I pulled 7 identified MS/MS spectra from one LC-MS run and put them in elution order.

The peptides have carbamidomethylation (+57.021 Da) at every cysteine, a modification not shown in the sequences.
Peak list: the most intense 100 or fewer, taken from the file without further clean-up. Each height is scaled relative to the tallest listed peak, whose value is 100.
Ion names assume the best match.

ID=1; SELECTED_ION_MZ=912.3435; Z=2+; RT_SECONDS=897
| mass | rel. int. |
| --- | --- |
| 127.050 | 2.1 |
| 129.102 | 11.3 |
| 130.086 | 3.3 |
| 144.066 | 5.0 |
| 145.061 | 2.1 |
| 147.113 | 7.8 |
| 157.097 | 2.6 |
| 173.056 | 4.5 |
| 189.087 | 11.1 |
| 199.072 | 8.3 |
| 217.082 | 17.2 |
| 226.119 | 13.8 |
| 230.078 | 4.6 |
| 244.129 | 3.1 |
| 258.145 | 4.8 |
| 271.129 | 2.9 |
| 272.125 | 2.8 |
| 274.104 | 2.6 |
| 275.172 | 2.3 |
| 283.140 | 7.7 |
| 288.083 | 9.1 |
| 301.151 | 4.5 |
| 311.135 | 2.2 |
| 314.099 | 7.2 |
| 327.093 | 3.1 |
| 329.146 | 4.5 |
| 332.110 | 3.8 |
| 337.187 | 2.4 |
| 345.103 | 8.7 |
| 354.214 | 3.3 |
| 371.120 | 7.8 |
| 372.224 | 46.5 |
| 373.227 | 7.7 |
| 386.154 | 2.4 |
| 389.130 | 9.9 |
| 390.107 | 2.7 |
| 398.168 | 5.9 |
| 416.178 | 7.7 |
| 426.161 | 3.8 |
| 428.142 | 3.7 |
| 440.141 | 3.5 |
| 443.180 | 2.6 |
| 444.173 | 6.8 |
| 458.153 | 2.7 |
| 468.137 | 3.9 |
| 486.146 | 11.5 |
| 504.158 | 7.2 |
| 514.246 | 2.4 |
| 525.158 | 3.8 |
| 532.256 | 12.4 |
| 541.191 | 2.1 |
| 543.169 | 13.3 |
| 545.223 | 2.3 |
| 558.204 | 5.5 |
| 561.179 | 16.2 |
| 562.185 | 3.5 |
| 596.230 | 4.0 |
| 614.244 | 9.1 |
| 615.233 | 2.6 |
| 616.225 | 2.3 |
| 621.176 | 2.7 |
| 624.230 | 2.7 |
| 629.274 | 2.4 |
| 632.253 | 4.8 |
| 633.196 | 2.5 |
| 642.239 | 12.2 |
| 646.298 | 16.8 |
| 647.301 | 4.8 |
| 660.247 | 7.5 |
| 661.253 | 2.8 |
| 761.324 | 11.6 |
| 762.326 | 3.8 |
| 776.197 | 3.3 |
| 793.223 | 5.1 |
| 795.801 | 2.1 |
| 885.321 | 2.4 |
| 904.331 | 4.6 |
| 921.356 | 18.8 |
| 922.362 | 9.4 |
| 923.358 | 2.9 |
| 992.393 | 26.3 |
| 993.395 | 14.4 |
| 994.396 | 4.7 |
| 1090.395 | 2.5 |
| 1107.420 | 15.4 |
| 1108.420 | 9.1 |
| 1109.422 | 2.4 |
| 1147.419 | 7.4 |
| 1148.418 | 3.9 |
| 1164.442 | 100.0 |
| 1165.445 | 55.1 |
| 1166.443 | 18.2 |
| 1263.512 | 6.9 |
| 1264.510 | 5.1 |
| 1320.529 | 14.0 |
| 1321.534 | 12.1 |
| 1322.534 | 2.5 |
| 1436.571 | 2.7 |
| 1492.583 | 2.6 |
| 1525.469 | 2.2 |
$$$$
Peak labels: 147.113 = y1, 275.172 = y2, 372.224 = y3, 532.256 = y4, 646.298 = y5, 761.324 = y6, 921.356 = y7, 992.393 = y8, 1107.420 = y9, 1164.442 = y10, 1263.512 = y11, 632.253 = y11^2, 1320.529 = y12, 1492.583 = y14, 217.082 = b2, 332.110 = b3, 389.130 = b4, 504.158 = b5, 561.179 = b6, 660.247 = b7, 129.102 = y1-18, 130.086 = y1-17, 258.145 = y2-17, 354.214 = y3-18, 514.246 = y4-18, 629.274 = y5-17, 904.331 = y7-17, 1090.395 = y9-17, 1147.419 = y10-17, 795.801 = y15-17^2, 199.072 = b2-18, 314.099 = b3-18, 371.120 = b4-18, 486.146 = b5-18, 543.169 = b6-18, 642.239 = b7-18, 885.321 = b10-18, 189.087 = a2, 145.061 = internal DG-28, 157.097 = internal GV, 173.056 = internal DG, 226.119 = internal PQ, 230.078 = internal DN, 272.125 = internal DGV, 274.104 = internal TDG, 288.083 = internal DGD, 329.146 = internal GDGV, 345.103 = internal DGDG, 390.107 = internal CDN, 373.227 = y3 M+1, 562.185 = b6 M+1, 647.301 = y5 M+1, 661.253 = b7 M+1, 762.326 = y6 M+1, 922.362 = y7 M+1, 923.358 = y7 M+2, 993.395 = y8 M+1, 994.396 = y8 M+2, 1108.420 = y9 M+1, 1109.422 = y9 M+2, 1148.418 = y10-17 M+1, 1165.445 = y10 M+1, 1166.443 = y10 M+2, 1264.510 = y11 M+1, 1321.534 = y12 M+1, 1322.534 = y12 M+2
Possible peptides: {"DTDGDGVGDACDNCPQK": "99%"}
Precursor mass error: -0.5 ppm | Cleavages seen: 15 of 16

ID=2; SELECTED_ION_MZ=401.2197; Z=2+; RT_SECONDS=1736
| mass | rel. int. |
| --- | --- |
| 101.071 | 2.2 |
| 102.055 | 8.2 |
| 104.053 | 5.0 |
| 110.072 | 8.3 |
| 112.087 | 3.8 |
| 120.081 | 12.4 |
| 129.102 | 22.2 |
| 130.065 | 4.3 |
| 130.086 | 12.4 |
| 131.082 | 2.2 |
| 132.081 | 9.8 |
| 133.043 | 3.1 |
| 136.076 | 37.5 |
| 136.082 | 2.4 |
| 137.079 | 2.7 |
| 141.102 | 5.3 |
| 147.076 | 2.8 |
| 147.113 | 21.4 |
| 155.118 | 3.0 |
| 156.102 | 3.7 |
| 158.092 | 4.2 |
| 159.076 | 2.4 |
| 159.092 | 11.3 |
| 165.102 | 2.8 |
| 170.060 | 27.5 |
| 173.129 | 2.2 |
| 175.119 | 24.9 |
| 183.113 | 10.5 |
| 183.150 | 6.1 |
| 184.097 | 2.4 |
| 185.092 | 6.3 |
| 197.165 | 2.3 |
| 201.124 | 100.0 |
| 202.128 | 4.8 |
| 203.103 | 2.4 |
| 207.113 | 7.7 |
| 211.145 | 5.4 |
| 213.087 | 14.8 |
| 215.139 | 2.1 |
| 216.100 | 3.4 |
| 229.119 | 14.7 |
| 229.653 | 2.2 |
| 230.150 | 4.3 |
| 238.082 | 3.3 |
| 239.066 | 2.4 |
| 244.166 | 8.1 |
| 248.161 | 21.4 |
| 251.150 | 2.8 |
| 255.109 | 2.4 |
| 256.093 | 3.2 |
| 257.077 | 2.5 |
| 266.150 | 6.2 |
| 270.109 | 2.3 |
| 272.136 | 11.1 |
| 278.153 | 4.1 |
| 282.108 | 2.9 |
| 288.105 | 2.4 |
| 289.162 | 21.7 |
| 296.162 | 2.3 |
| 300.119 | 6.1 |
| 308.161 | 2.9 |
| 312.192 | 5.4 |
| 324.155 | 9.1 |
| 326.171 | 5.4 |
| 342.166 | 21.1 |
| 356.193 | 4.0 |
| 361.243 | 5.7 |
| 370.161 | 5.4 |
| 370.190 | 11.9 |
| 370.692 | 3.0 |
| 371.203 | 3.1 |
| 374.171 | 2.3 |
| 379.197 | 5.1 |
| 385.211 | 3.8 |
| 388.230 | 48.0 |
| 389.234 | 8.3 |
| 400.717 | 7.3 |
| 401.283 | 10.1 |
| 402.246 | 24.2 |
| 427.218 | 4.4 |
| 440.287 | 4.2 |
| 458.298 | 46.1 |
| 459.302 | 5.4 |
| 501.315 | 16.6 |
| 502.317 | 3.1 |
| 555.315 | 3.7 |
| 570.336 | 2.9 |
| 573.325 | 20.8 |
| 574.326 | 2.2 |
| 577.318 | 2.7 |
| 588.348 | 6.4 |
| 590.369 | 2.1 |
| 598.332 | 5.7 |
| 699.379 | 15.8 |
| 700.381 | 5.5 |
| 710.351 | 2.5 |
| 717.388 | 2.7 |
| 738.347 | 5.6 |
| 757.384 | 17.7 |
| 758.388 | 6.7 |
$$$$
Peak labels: 147.113 = y1, 248.161 = y2, 361.243 = y3, 458.298 = y4, 229.653 = y4^2, 573.325 = y5, 229.119 = b2, 129.102 = y1-18, 130.086 = y1-17, 230.150 = y2-18, 440.287 = y4-18, 555.315 = y5-18, 201.124 = a2, 312.192 = internal PLT, 326.171 = internal LDP, 427.218 = internal DPLT, 202.128 = a2 M+1, 459.302 = y4 M+1, 574.326 = y5 M+1
Possible peptides: {"DLDPLTK": "98%"}
Precursor mass error: -3.9 ppm | Cleavages seen: 5 of 6

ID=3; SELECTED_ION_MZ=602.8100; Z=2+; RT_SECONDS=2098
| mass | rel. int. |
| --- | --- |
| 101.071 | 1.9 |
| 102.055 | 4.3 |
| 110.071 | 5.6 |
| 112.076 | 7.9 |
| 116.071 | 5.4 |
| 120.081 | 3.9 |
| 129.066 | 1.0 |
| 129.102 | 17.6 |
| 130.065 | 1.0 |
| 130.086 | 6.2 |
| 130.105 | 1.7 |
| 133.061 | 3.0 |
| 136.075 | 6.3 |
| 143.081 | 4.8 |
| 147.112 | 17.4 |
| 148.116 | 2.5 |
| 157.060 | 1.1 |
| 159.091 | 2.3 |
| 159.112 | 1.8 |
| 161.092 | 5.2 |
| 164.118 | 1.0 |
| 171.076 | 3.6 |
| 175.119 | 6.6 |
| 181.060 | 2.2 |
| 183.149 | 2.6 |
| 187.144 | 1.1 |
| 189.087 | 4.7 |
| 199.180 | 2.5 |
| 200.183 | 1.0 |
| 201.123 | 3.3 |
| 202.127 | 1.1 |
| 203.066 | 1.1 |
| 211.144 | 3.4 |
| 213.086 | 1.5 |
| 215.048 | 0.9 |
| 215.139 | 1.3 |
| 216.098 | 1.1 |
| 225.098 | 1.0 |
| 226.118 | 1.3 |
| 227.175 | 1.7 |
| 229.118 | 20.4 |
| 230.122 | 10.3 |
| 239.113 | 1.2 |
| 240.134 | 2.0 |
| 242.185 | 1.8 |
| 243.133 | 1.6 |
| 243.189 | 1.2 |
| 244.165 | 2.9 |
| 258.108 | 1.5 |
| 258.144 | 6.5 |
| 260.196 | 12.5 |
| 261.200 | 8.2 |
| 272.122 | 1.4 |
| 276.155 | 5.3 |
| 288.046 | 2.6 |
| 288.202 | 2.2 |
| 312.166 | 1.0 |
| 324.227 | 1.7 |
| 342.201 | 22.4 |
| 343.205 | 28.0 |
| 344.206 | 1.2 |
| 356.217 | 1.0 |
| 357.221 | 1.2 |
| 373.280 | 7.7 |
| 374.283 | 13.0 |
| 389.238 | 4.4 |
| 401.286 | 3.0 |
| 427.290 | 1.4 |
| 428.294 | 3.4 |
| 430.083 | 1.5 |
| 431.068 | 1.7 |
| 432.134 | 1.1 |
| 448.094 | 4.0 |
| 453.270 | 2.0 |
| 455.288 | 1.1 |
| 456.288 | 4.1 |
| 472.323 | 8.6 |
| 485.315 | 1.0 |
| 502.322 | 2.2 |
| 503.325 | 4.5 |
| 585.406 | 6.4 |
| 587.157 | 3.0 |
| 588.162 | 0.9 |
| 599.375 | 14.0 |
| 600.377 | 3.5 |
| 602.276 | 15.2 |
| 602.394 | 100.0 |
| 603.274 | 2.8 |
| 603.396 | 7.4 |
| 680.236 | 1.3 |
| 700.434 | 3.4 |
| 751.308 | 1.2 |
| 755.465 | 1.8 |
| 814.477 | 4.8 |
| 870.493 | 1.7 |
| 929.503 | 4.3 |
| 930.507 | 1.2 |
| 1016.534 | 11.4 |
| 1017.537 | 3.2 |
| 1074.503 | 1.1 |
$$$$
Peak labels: 175.119 = y1, 288.202 = y2, 401.286 = y3, 472.323 = y4, 585.406 = y5, 700.434 = y6, 814.477 = y7, 929.503 = y8, 1016.534 = y9, 189.087 = b2, 171.076 = b2-18, 258.108 = b3-18, 161.092 = a2, 930.507 = y8 M+1, 1017.537 = y9 M+1
Possible peptides: {"STSDNDIALLR": "99%"}
Precursor mass error: -3.4 ppm | Cleavages seen: 9 of 10

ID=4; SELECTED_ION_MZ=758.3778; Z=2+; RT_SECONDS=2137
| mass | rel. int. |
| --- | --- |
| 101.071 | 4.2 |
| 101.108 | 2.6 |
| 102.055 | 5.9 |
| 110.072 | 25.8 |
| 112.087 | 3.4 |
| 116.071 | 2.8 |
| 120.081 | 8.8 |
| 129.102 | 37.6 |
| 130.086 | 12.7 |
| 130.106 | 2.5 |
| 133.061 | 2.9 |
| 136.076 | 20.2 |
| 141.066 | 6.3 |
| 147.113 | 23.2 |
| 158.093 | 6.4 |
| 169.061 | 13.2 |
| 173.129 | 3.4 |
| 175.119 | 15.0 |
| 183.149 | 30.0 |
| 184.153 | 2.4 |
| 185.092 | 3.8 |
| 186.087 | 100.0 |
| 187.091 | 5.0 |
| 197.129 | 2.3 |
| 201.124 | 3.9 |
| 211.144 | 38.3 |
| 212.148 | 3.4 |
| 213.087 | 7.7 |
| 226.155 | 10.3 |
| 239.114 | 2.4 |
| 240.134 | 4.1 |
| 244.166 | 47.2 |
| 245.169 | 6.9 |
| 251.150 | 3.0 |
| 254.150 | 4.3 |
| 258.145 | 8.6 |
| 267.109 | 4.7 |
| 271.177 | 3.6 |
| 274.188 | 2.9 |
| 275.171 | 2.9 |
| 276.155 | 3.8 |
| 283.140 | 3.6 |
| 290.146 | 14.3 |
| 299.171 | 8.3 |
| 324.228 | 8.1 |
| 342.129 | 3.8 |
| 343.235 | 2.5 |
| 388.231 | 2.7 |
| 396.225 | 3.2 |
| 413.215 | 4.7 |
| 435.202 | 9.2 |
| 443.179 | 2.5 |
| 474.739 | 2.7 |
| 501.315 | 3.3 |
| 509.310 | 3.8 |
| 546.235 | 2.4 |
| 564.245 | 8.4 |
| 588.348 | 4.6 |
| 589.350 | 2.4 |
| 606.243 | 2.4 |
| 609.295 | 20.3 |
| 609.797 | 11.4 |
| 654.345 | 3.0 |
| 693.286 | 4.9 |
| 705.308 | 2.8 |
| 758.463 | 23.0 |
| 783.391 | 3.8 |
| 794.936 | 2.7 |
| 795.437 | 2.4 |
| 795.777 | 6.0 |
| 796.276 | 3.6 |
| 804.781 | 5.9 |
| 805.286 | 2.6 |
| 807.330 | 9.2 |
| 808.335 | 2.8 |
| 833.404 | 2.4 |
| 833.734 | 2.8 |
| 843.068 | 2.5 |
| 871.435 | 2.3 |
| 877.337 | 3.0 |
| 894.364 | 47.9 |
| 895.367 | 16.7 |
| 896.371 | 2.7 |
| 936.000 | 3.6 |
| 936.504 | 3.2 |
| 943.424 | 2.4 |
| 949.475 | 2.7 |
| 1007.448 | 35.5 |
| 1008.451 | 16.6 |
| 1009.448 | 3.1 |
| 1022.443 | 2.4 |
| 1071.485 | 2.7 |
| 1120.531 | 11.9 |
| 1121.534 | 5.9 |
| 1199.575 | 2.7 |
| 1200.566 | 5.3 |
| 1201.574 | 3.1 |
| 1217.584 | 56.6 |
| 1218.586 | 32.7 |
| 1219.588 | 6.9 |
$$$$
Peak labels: 147.113 = y1, 275.171 = y2, 435.202 = y3, 564.245 = y4, 693.286 = y5, 807.330 = y6, 894.364 = y7, 1007.448 = y8, 1120.531 = y9, 1217.584 = y10, 609.295 = y10^2, 186.087 = b2, 299.171 = b3, 396.225 = b4, 509.310 = b5, 129.102 = y1-18, 130.086 = y1-17, 258.145 = y2-17, 546.235 = y4-18, 877.337 = y7-17, 1199.575 = y10-18, 1200.566 = y10-17, 169.061 = b2-17, 158.093 = a2, 271.177 = a3, 173.129 = internal IS-28, 183.149 = internal IP-28, 201.124 = internal IS, 211.144 = internal IP, 324.228 = internal IPL, 654.345 = internal PLISNE, 101.071 = immonium Q, 101.108 = immonium K, 102.055 = immonium E, 130.106 = y1-18 M+1, 184.153 = internal IP-28 M+1, 187.091 = b2 M+1, 212.148 = internal IP M+1, 609.797 = y10^2 M+1, 808.335 = y6 M+1, 895.367 = y7 M+1, 896.371 = y7 M+2, 1008.451 = y8 M+1, 1009.448 = y8 M+2, 1121.534 = y9 M+1, 1201.574 = y10-17 M+1, 1218.586 = y10 M+1, 1219.588 = y10 M+2
Possible peptides: {"ANIPLISNEECQK": "99%"}
Precursor mass error: +0.8 ppm | Cleavages seen: 11 of 12

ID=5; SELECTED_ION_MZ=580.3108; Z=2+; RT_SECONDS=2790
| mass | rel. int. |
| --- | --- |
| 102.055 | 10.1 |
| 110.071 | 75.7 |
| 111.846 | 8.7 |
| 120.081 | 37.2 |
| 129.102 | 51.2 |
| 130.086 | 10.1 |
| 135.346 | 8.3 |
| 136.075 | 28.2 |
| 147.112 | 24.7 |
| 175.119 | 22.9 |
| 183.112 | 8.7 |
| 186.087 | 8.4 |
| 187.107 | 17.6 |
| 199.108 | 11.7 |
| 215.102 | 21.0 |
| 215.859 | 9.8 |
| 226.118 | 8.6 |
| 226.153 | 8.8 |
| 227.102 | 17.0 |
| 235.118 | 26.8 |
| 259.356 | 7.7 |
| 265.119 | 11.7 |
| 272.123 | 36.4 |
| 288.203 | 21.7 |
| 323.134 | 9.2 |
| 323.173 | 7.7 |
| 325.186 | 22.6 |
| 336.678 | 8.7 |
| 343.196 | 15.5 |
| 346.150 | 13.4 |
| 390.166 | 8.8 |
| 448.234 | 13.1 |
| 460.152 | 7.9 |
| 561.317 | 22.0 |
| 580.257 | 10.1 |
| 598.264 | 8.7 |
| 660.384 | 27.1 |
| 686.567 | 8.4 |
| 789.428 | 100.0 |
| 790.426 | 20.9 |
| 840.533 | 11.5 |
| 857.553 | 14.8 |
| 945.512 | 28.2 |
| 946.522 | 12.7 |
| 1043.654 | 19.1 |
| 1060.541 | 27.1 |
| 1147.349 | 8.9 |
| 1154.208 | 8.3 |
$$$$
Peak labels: 175.119 = y1, 288.203 = y2, 448.234 = y3, 561.317 = y4, 660.384 = y5, 789.428 = y6, 945.512 = y8, 1060.541 = y9, 215.102 = b2, 272.123 = b3, 187.107 = a2, 102.055 = immonium E, 790.426 = y6 M+1, 946.522 = y8 M+1
Possible peptides: {"VDGVEVLCLR": "99%"}
Precursor mass error: +0.3 ppm | Cleavages seen: 9 of 9

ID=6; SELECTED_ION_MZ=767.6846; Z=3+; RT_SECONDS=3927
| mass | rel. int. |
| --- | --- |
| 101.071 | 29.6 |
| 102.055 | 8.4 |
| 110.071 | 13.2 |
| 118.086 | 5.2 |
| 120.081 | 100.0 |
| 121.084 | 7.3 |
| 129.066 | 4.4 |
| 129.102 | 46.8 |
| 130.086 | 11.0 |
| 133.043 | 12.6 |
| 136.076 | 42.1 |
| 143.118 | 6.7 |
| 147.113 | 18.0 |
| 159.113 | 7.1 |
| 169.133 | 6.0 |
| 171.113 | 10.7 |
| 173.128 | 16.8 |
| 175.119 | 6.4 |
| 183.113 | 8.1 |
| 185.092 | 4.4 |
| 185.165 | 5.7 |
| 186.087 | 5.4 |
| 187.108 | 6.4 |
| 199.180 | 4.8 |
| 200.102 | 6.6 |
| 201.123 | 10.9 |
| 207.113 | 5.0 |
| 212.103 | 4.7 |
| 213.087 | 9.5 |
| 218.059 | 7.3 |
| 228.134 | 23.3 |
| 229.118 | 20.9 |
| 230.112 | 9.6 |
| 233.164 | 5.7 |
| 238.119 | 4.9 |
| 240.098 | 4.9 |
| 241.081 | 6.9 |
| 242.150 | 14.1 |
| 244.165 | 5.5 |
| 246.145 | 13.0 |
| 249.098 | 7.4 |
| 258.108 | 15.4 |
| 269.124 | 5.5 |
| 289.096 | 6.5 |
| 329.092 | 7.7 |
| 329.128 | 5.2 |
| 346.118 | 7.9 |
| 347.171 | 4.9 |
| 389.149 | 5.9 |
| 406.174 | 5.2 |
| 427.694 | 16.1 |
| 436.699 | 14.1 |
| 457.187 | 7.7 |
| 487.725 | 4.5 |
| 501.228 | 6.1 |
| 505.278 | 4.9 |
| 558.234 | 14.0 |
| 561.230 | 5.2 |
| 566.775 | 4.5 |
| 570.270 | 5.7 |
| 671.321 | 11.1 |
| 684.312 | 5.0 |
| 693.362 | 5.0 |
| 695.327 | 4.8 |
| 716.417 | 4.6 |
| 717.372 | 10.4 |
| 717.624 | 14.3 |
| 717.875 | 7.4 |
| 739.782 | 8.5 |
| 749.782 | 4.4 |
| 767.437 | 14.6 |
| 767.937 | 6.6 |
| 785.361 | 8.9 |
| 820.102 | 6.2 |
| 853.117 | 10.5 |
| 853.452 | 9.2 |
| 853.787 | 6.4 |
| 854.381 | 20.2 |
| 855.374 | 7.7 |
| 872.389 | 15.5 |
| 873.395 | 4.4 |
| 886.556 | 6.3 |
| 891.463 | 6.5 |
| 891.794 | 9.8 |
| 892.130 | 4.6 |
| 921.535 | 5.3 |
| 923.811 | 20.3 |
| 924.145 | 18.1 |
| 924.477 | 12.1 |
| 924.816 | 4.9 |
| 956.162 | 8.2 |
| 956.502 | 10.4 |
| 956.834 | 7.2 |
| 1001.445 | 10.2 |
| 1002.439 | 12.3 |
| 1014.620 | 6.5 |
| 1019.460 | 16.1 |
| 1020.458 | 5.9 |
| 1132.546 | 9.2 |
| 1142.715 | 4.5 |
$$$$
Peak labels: 118.086 = y1, 246.145 = y2, 406.174 = y3, 558.234 = b5, 671.321 = b6, 785.361 = b7, 872.389 = b8, 1019.460 = b9, 1132.546 = b10, 228.134 = y2-18, 229.118 = y2-17, 389.149 = y3-17, 854.381 = b8-18, 855.374 = b8-17, 1001.445 = b9-18, 1002.439 = b9-17, 171.113 = a2, 329.128 = internal PCA, 346.118 = internal QGC, 457.187 = internal PCAQ, 570.270 = internal PCAQL, 684.312 = internal PCAQLN, 101.071 = immonium Q, 102.055 = immonium E, 120.081 = immonium F, 133.043 = immonium C(cam), 136.076 = immonium Y, 121.084 = immonium F M+1, 873.395 = b8 M+1, 1020.458 = b9 M+1
Possible peptides: {"TPCAQLNSFLQEYGTQGCQV": "99%"}
Precursor mass error: +5.1 ppm | Cleavages seen: 9 of 19

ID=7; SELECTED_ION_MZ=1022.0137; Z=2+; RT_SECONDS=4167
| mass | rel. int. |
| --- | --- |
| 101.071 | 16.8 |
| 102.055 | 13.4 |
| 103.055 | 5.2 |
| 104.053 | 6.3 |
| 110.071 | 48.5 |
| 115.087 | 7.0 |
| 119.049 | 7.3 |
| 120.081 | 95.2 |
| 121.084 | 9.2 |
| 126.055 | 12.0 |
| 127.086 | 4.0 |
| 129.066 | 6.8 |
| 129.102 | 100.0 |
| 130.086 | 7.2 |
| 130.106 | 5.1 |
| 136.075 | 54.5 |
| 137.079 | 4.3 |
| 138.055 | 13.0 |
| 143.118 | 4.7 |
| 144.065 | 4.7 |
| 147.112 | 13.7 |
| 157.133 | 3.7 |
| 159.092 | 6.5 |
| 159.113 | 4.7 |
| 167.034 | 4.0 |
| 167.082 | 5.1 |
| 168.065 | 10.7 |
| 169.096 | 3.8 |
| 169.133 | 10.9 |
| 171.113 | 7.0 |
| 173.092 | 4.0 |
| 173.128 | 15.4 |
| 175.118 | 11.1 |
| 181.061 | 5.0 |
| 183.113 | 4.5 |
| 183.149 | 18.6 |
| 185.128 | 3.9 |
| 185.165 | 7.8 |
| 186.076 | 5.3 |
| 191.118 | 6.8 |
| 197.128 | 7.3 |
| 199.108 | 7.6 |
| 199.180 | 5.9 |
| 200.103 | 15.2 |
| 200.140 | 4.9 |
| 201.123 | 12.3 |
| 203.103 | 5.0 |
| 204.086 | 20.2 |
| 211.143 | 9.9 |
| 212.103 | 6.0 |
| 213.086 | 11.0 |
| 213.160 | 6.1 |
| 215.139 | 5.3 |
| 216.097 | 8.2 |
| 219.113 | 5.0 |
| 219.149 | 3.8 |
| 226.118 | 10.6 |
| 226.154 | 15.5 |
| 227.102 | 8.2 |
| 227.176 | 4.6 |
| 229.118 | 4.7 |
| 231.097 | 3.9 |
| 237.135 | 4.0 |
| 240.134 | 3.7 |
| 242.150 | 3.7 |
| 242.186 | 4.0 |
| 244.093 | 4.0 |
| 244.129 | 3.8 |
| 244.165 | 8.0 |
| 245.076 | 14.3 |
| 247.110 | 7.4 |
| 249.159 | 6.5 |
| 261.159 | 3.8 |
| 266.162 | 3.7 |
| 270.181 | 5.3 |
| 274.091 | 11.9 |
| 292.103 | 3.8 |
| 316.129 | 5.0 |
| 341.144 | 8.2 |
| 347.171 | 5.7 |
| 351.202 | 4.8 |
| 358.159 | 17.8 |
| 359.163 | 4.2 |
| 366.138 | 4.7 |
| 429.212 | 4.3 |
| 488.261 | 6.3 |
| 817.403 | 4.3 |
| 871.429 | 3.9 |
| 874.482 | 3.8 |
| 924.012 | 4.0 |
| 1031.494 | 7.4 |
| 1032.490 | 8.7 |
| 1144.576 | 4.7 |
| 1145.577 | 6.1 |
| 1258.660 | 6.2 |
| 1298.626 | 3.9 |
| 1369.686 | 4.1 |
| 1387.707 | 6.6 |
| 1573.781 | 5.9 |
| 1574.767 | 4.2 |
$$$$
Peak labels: 147.112 = y1, 351.202 = y3, 488.261 = y4, 1031.494 = y9, 1144.576 = y10, 245.076 = b2, 358.159 = b3, 129.102 = y1-18, 130.086 = y1-17, 1369.686 = y12-17, 102.055 = a1, 429.212 = internal IWE, 101.071 = immonium Q, 110.071 = immonium H, 120.081 = immonium F, 159.092 = immonium W, 121.084 = immonium F M+1, 130.106 = y1-18 M+1, 359.163 = b3 M+1, 1032.490 = y9 M+1, 1145.577 = y10 M+1
Possible peptides: {"EDLIWELLSQAQEHFGK": "90%"}
Precursor mass error: +0.9 ppm | Cleavages seen: 7 of 16

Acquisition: Cleavage enzyme: trypsin. Spectra from Q Exactive HF-X.